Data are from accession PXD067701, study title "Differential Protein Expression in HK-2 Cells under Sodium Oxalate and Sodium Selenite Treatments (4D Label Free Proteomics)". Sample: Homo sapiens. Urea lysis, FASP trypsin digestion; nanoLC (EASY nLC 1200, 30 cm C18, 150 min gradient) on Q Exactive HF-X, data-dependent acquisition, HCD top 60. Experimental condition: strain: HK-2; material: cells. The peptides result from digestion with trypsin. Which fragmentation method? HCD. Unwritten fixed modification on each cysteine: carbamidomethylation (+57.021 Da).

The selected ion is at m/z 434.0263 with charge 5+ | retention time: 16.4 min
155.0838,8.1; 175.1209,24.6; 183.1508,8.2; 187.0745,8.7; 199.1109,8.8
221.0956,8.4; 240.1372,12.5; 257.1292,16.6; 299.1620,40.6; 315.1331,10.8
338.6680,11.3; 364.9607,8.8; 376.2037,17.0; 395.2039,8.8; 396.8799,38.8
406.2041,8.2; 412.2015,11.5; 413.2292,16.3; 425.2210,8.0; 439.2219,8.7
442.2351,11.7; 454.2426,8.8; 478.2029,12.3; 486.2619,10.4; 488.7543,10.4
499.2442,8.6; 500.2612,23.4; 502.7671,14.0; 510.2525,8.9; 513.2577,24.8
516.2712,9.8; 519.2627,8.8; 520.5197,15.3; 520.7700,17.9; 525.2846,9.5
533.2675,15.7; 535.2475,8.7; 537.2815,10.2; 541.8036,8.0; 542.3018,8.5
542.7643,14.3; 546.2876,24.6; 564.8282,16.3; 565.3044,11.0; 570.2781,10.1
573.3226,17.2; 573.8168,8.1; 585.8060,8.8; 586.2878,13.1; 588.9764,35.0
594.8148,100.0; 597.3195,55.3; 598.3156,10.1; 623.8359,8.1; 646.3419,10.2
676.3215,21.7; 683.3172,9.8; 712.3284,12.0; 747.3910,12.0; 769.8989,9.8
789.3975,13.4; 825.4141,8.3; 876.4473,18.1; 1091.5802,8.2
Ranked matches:
  SGEKPEADRNPPVLYHNSR [90%]
Mods: none
Molecular formula: C92H144N30O31
Calculated mass: 2165.0614 Da
Error: +15.5 ppm
Protein match: Nonsense-mediated mRNA decay factor SMG8 (SMG8, Q8ND04)
Organism: Homo sapiens
Neutral mass: 2165.095 Da
Order taken from the database: S1-K4, A7-N10, P11-V13, N17-S18
Annotated peaks: 588.9764 (y(15)^3), 513.2577 (y(4)), 175.1209 (y(1)), 676.3215 (y(5)), 376.2037 (y(3)), 257.1292 (y(4)^2), 533.2675 (y(9)-17^2), 542.7643 (b(10)^2), 789.3975 (y(6)), 338.6680 (y(5)^2), 769.8989 (y(13)^2), 395.2039 (y(6)^2), 499.2442 (b(5)), 542.3018 (y(9)^2 isotope), 825.4141 (y(14)-18^2), 541.8036 (y(9)^2)